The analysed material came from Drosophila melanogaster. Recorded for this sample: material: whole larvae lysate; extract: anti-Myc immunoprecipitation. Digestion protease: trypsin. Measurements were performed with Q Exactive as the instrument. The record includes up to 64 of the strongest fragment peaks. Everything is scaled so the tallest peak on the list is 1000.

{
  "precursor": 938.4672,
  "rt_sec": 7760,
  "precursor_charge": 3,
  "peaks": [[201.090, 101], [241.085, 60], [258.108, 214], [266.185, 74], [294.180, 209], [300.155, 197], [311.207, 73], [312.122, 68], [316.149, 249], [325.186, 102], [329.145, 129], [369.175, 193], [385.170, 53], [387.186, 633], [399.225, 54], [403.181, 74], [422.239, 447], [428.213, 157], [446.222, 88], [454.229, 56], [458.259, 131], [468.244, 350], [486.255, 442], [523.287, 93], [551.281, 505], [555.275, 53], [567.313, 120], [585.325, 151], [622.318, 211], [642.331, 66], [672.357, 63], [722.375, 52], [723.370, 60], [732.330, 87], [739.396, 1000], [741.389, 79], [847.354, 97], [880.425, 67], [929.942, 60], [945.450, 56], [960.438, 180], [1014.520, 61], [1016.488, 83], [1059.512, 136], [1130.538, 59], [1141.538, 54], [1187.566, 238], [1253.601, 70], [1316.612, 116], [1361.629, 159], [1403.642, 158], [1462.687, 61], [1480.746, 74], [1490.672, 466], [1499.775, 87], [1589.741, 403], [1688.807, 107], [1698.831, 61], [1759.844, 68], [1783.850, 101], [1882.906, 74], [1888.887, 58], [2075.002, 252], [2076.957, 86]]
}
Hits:
#1 SVEAVVSSEGAVIDRPEGYEPPVQEAV	90%
Mods: none | Calculated monoisotopic mass: 2812.3767 Da | Precursor error: +1.1 ppm | Protein: Small ribosomal subunit protein eS1 (RpS3A, P55830) | Position in protein: 242-268 | Order taken from the database: S1-E3, S8-G10, I13-R15, P16-E20, P21-V23, Q24-V27
What each peak is:
258.11,QE internal
294.18,PPV internal
300.16,y3-H2O+
316.15,b3+
325.19,PVQ internal
329.15,QEA internal
369.18,b4-H2O+
387.19,b4+
399.23,VEAV internal
403.18,VSSE internal
422.24,PPVQ internal
428.21,y4-H2O+
446.22,y4+
454.23,PVQE internal
458.26,a5+
468.24,b5-H2O+
486.26,b5+
551.28,PPVQE internal
567.31,b6-H2O+
585.33,b6+
622.32,PPVQEA internal
672.36,b7+
722.38,y7-NH3+
739.40,y7+
945.45,b10+
1016.49,b11+
1499.78,b15+
1698.83,y15+
2075.00,b20+